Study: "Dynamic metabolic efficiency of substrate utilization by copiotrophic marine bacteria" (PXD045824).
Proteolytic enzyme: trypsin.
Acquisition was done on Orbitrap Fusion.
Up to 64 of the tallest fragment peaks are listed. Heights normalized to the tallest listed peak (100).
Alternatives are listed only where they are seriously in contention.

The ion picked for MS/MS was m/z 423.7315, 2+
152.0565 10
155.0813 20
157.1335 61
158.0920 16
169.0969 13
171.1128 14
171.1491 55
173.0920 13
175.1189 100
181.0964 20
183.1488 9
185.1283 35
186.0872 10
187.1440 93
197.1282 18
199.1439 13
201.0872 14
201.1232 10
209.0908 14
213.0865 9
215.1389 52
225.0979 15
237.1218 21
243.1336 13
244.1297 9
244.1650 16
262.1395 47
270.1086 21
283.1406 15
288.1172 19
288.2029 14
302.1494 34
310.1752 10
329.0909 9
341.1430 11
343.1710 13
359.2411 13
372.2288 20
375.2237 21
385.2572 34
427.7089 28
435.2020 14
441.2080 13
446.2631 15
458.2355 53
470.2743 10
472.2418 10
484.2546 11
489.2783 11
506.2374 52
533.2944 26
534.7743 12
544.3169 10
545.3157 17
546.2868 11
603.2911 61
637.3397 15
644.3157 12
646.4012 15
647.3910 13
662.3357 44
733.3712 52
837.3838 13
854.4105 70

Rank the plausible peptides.
LAESALDK
Estimated probability: 0.99

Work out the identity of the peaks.
157.1335 (a2), 185.1283 (b2), 244.1297 (y2-H2O), 262.1395 (y2), 270.1086 (internal-AES-H2O), 288.1172 (internal-AES), 375.2237 (y3), 446.2631 (y4), 472.2418 (b5), 533.2944 (y5), 662.3357 (y6), 733.3712 (y7)